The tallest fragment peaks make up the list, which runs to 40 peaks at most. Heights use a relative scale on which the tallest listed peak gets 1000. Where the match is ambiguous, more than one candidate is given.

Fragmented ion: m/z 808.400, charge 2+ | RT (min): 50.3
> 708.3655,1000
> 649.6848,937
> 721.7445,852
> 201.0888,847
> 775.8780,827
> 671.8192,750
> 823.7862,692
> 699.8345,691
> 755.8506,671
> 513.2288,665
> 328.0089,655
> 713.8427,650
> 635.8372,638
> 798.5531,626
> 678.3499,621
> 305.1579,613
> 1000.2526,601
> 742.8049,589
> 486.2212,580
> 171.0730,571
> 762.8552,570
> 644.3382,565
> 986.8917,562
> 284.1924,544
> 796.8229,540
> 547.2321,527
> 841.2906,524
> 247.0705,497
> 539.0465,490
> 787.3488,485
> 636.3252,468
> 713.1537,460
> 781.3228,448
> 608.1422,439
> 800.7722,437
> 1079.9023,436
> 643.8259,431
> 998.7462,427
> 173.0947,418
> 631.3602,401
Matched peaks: y11++ 643.8259, y12++ 708.3655, b2 201.0888, y12-NH3++ 699.8345, a2 173.0947
ID: AEEPTSLEEIADRR (60%)
Precursor neutral mass: 1614.785 Da

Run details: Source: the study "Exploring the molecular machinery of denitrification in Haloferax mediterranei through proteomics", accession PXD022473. Derived from Haloferax mediterranei ATCC 33500. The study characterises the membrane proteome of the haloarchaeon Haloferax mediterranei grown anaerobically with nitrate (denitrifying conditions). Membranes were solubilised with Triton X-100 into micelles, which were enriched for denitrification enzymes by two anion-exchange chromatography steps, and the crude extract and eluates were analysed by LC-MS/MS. Conditions of this sample: strain: R-4 (ATCC 33500); material: membrane fraction (detergent micelles); genotype: wild type; treatment: anaerobic with 50 mM nitrate (denitrifying); time: 6 days anaerobic incubation; medium: 20% salt water with 0.5% yeast extract; extract: Triton X-100 solubilised membrane proteins; method: reversed-phase peptide LC, positive ESI QTOF, Auto MS/MS. Proteolytic enzyme: trypsin. Ion dissociation was performed by CID.